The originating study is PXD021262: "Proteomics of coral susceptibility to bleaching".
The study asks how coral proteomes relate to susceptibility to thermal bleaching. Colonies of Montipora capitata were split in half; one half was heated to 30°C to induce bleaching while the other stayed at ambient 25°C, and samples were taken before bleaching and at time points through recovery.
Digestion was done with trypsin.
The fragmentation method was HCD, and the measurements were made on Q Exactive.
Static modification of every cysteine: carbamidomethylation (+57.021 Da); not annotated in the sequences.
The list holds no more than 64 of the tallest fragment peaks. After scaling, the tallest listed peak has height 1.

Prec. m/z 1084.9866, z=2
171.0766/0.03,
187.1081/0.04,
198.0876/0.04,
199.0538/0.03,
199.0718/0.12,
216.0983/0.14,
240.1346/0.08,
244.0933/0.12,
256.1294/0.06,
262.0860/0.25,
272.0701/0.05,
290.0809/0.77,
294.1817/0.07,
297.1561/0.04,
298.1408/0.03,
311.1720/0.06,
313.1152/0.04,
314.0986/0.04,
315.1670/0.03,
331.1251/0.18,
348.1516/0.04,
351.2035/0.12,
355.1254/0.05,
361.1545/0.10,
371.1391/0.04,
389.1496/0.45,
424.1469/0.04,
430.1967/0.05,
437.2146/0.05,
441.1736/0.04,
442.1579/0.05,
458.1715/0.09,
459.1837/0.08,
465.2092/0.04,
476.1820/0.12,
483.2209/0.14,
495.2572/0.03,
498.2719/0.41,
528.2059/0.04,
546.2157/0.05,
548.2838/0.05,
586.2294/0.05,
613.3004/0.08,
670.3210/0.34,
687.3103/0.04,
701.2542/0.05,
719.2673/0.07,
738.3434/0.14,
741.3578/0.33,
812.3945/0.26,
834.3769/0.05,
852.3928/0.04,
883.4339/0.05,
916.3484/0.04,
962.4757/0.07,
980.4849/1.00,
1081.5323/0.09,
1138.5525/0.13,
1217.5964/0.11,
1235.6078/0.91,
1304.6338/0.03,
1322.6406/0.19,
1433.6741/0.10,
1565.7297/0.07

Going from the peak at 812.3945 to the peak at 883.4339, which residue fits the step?
Observed difference: 71.0394. Matching residue: alanine (A). Residue mass: 71.0371.

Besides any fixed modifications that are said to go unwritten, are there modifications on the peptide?
No, none.

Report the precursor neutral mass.
2167.959 Da = 2 × (m/z − 1.00728).

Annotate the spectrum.
294.1817	y(2) +FK
351.2035	y(3) +G
498.2719	y(4) +F
613.3004	y(5) +D
670.3210	y(6) +G
741.3578	y(7) +A
812.3945	y(8) +A
883.4339	y(9) +A
980.4849	y(10) +P
1081.5323	y(11) +T
1138.5525	y(12) +G
1235.6078	y(13) +P
1322.6406	y(14) +S
1565.7297	y(16) +DQ
290.0809	b(2) +CE
389.1496	b(3) +V
476.1820	b(4) +S
719.2673	b(6) +QD
962.4757	y(10)-18
1217.5964	y(13)-18
1304.6338	y(14)-18
1433.6741	y(15)-17
272.0701	b(2)-18
371.1391	b(3)-18
458.1715	b(4)-18
586.2294	b(5)-18
701.2542	b(6)-18
916.3484	b(8)-18
262.0860	a(2)
361.1545	a(3)
187.1081	internal VS
198.0876	internal SQ-18
216.0983	internal SQ
240.1346	internal PAA
244.0933	internal QD
256.1294	internal PGT
297.1561	internal VSQ-18
311.1720	internal PAAA
313.1152	internal SQD-18
315.1670	internal VSQ
331.1251	internal SQD
430.1967	internal VSQD
459.1837	internal SQDQ
483.2209	internal PAAAGD
495.2572	internal PGTPAA

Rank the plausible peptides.
CEVSQDQSPGTPAAAGDFGFK (99%)